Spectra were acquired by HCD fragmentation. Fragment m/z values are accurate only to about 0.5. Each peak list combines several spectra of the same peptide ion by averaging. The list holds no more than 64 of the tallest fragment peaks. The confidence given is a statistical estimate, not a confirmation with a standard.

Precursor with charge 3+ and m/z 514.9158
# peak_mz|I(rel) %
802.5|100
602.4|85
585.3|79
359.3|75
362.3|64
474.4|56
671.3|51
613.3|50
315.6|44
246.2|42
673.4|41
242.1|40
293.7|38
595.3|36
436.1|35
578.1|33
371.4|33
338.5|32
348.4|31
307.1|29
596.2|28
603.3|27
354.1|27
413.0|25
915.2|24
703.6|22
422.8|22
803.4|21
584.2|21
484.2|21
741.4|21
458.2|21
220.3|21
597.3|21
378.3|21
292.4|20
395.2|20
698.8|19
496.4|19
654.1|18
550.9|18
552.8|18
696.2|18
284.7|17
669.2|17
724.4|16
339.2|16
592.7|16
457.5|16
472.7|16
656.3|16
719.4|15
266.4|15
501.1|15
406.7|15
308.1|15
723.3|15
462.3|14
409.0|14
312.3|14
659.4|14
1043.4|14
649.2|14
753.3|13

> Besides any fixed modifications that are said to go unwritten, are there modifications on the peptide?
Yes (oxidation on M2).

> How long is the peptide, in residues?
The peptide is 13 residues long.

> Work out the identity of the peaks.
246.2	y2 +AR
359.3	y3 +I
474.4	y4 +D
602.4	y5 +Q
673.4	y6 +A
802.5	y7 +E
613.3	b5
741.4	b6 +Q
371.4	b6 2+
436.1	b7 2+ +E
592.7	b10 2+ +AQD
595.3	b5-H2O
362.3	b6-H2O 2+
462.3	b8-H2O 2+
603.3	y5 isotope
803.4	y7 isotope

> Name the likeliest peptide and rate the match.
#1 QM(ox)HSLQEAQDIAR	confident, 99%

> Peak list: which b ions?
b5, b6, b7 and b10.